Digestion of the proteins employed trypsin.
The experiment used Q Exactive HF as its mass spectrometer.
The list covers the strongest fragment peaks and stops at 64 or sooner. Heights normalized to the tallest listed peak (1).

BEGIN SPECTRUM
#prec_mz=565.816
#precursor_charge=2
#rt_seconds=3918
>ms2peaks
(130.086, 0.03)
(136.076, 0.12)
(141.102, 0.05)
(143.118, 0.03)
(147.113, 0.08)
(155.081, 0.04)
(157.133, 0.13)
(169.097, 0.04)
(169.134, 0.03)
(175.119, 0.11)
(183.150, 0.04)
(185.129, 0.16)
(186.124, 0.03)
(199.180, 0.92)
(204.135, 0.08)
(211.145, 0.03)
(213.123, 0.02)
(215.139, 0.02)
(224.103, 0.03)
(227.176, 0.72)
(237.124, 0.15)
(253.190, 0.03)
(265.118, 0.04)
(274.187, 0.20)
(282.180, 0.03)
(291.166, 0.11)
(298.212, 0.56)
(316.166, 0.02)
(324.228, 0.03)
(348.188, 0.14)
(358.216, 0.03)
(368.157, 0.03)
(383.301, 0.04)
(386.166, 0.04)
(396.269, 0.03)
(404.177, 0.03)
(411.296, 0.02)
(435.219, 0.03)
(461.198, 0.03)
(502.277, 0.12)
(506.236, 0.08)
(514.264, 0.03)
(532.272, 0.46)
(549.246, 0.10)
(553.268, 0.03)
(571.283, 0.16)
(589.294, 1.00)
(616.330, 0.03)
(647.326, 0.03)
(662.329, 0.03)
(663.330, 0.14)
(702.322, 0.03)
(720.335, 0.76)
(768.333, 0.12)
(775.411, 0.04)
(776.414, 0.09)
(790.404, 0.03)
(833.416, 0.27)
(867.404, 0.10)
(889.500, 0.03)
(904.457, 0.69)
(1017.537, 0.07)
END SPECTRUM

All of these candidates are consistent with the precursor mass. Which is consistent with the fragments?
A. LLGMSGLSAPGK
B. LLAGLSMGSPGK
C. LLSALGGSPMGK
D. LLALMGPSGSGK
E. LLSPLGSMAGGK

Pick D, LLALMGPSGSGK.

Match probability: 98%
Interpreted peaks: 130.086 (y1-NH3) | 147.113 (y1) | 155.081 (internal GP) | 157.133 (internal LA-CO) | 185.129 (internal LA) | 186.124 (y2-H2O) | 199.180 (a2) | 204.135 (y2) | 227.176 (b2) | 291.166 (y3) | 298.212 (b3) | 316.166 (internal ALM) | 348.188 (y4) | 383.301 (a4) | 386.166 (internal PSGSG) | 411.296 (b4) | 435.219 (y5) | 514.264 (y6-H2O) | 532.272 (y6) | 571.283 (y7-H2O) | 589.294 (y7) | 702.322 (y8-H2O) | 720.335 (y8) | 833.416 (y9) | 904.457 (y10) | 1017.537 (y11)